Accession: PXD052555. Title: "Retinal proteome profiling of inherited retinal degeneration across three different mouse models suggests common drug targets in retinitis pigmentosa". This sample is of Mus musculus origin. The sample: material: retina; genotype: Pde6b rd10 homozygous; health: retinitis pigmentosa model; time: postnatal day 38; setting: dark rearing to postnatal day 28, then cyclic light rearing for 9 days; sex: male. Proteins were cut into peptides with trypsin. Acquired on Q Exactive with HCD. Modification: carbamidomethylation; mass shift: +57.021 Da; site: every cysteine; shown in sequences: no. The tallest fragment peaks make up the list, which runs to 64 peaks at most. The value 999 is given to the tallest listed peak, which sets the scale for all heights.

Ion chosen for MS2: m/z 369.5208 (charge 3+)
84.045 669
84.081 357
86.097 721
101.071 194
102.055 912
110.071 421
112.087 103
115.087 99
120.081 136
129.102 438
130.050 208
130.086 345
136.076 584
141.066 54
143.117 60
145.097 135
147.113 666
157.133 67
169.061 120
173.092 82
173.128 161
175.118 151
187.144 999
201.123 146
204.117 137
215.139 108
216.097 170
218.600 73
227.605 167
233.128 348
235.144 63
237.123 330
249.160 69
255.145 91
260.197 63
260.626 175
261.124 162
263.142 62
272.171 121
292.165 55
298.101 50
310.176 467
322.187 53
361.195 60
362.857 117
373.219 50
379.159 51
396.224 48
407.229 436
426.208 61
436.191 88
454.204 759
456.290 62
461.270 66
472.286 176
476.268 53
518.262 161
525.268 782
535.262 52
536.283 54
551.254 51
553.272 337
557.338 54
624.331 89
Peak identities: 147.11 is y1 +K; 310.18 is y2 +Y; 407.23 is y3 +P; 204.12 is y3++; 396.22 is y6++ +RVE; 129.10 is y1-H2O; 130.09 is y1-NH3; 292.17 is y2-H2O; 518.26 is y4-H2O; 169.06 is b2-H2O; 298.10 is b3-H2O; 454.20 is b4-H2O; 227.61 is b4-H2O++; 553.27 is b5-H2O; 102.06 is a1; 84.05 is imm(E-H2O); 84.08 is imm(K-NH3); 112.09 is imm(R-NH3); 136.08 is imm(Y)
Proposed peptides: {"EGERVEPYK": 0.99}
Calculated mass: 1105.5404 Da
Precursor error: +0.2 ppm
Explained intensity: 48%
Bond coverage: 4 of 8
Source protein: ATP-dependent RNA helicase A (Dhx9, O70133)
Residues the ladder does not order: E1-E3, R4-E6